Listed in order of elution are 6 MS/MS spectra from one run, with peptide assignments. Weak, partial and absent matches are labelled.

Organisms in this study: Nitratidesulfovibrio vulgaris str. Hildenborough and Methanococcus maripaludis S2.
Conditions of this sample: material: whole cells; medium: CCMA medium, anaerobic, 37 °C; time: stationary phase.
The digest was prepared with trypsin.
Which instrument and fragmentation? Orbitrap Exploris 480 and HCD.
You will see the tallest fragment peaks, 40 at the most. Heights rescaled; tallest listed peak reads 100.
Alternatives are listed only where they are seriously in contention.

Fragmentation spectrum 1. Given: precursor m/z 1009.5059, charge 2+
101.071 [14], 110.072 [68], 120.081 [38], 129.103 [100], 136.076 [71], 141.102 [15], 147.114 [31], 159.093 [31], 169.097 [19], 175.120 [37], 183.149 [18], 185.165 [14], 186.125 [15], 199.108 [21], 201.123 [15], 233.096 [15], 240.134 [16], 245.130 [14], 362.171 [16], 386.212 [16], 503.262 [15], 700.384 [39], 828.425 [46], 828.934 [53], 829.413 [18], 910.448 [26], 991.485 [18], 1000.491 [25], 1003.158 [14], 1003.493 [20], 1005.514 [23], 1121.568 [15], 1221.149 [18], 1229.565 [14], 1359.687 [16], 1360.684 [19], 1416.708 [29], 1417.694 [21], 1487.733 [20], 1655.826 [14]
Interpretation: TPYPAAGPSTDLLEAFPNR via the M+1 peak
Certainty: 0.80
Ion assignments: 120.081 = Imm-F, 136.076 = Imm-Y, 175.120 = y1, 199.108 = b2, 240.134 = int. PAA, 362.171 = b3, 386.212 = y3, 828.425 = y16++, 828.934 = y16++ 13C, 829.413 = y7-NH3, 1000.491 = precursor-NH3++, 1359.687 = y12, 1360.684 = y12 13C, 1416.708 = y13, 1487.733 = y14, 1655.826 = y16

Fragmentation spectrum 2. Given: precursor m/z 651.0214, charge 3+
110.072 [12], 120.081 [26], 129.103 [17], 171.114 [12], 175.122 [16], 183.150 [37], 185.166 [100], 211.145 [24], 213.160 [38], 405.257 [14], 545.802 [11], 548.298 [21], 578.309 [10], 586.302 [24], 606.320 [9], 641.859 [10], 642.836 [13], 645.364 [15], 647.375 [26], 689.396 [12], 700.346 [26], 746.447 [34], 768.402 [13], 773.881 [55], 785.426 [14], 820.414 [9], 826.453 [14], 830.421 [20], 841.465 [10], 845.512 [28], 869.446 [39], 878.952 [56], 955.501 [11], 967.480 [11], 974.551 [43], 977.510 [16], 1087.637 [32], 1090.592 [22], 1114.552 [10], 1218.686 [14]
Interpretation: VITTTDTMLEVVVNMKR via the M+1 peak
Certainty: 0.99
Mods: none
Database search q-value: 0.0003
Source protein: Flagellar hook protein FlgE (flgE, Q72C41)
Location: 548-564
Ion assignments: 175.122 = y1, 185.166 = a2, 213.160 = b2, 548.298 = y4, 647.375 = y5, 746.447 = y6, 768.402 = y13++, 845.512 = y7, 869.446 = y15++, 974.551 = y8, 1087.637 = y9, 1218.686 = y10

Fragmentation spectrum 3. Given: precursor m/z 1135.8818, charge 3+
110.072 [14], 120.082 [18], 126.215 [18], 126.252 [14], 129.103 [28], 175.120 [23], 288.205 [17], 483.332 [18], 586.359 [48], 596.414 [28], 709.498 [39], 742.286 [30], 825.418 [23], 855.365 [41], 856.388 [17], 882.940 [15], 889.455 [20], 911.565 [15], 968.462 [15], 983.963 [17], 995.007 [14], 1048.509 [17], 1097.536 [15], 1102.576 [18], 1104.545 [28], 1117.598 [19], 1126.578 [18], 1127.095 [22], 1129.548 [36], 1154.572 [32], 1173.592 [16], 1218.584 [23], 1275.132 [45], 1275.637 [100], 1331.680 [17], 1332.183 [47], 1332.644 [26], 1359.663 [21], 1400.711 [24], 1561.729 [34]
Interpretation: MSEEQHILEVLQSDDAEQVREAAYSAGELR via the M+2 peak
Certainty: 0.90
Mods: none
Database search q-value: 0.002
Source protein: PBS lyase HEAT domain protein repeat-containing protein (DVU_2077, Q72AC0)
Location: 1-30
Ion assignments: 110.072 = Imm-H, 175.120 = y1, 288.205 = y2, 742.286 = b6, 825.418 = y15++, 855.365 = b7, 882.940 = y16++, 968.462 = b8, 983.963 = y18++, 1048.509 = y10-H2O, 1104.545 = y20++, 1129.548 = precursor-NH3+++, 1218.584 = y22++, 1275.132 = y23++, 1275.637 = y23++ 13C, 1331.680 = y24++, 1332.183 = y24++ 13C

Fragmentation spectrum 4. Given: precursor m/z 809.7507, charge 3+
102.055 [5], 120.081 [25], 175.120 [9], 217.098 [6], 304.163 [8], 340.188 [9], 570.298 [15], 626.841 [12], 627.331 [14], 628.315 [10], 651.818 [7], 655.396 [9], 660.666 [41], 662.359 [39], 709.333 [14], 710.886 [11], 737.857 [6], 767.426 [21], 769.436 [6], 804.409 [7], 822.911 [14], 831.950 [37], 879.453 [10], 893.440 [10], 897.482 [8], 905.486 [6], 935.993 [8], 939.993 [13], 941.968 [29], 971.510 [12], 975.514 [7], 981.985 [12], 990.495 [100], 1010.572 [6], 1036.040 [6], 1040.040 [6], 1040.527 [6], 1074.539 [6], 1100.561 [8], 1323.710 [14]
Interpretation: GAVEEALIGIPVDDIQNPVNVAR, carrying a potassium ion in place of a proton (+37.956 Da) at an undetermined site
Certainty: 0.90
Source protein: Periplasmic [NiFe] hydrogenase large subunit (hysA, Q72AS3)
Location: 459-481
Ion assignments: 102.055 = Imm-E, 175.120 = y1, 655.396 = y6, 737.857 = y13++, 769.436 = y7, 822.911 = y15++, 879.453 = y16++, 897.482 = y8, 935.993 = y17++, 971.510 = y18++, 1010.572 = y9, 1036.040 = y19++, 1100.561 = y20++

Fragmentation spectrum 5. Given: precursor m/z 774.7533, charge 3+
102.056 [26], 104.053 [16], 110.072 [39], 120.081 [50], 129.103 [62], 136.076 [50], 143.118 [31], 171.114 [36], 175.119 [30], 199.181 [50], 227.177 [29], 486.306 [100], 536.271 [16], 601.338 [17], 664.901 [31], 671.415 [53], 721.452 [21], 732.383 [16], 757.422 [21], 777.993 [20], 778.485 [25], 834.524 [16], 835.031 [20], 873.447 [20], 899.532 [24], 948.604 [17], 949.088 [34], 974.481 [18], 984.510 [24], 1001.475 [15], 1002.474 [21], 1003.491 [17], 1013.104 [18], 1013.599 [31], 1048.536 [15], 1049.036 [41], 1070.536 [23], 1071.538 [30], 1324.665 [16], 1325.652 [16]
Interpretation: no peptide assigned

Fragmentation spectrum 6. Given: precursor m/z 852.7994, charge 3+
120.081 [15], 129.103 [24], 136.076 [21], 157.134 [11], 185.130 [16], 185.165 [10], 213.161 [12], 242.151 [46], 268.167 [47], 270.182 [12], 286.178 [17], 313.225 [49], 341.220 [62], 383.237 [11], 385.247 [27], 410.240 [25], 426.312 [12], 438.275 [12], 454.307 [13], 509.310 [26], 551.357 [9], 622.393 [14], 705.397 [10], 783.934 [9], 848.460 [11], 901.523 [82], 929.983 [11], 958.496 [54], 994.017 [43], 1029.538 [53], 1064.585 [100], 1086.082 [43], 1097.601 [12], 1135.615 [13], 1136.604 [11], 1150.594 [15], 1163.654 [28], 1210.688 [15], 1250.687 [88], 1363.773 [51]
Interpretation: ATIVLAAGYEAGEVLTKELQDHVK via the M+1 peak
Certainty: 0.90
Mods: none
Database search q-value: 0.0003
Source protein: AMP-binding protein (DVU_2250, Q729U8)
Location: 488-511
Ion assignments: 129.103 = y1-H2O, 136.076 = Imm-Y, 268.167 = b3-H2O, 286.178 = b3, 383.237 = y3, 385.247 = b4, 551.357 = b6-H2O, 622.393 = b7-H2O, 783.934 = y14++, 848.460 = y15++, 929.983 = y16++, 958.496 = y17++, 994.017 = y18++, 1029.538 = y19++, 1086.082 = y20++, 1097.601 = y9, 1135.615 = y21++, 1210.688 = y10